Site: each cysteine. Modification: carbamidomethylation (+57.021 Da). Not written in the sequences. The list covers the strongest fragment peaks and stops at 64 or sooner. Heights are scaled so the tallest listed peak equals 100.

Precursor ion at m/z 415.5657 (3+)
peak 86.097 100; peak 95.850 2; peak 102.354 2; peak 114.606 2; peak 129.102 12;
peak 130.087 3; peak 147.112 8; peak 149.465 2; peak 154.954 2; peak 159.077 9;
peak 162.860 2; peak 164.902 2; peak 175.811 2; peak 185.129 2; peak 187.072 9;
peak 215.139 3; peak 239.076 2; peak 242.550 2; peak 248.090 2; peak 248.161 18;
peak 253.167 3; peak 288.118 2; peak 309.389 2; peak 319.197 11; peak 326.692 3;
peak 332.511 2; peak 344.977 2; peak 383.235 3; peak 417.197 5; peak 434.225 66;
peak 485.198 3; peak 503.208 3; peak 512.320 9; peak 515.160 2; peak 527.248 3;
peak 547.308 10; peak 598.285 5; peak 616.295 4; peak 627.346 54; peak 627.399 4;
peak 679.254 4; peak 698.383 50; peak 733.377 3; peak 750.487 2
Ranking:
* LRIEDALN[Deamidated]ATK [0.50]
* LRLEDAIN[Deamidated]ATK [0.50]
Mass alone cannot separate the I and L versions.
Fragment matches, taking the likeliest candidate: 86.097 (Imm-L/I), 129.102 (y1-18), 130.087 (y1-17), 147.112 (y1), 159.077 (internal DA-28), 185.129 (internal AL), 187.072 (internal DA), 248.161 (y2), 253.167 (b2-17), 288.118 (internal N[Deamidated]AT), 319.197 (y3), 417.197 (y4-17), 434.225 (y4), 512.320 (b4), 547.308 (y5), 627.346 (b5), 698.383 (b6), 733.377 (y7)

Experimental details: The origin of the sample is Synechocystis sp. PCC 6803 substr. GT-I. Sample conditions: strain: PCC 6803 substrain GT-I; material: cells; medium: BG-11; setting: turbidostat photobioreactor, artificial day-night light regime, 7% CO2. Digest: trypsin. Instrument: Q Exactive HF (fragmentation by HCD).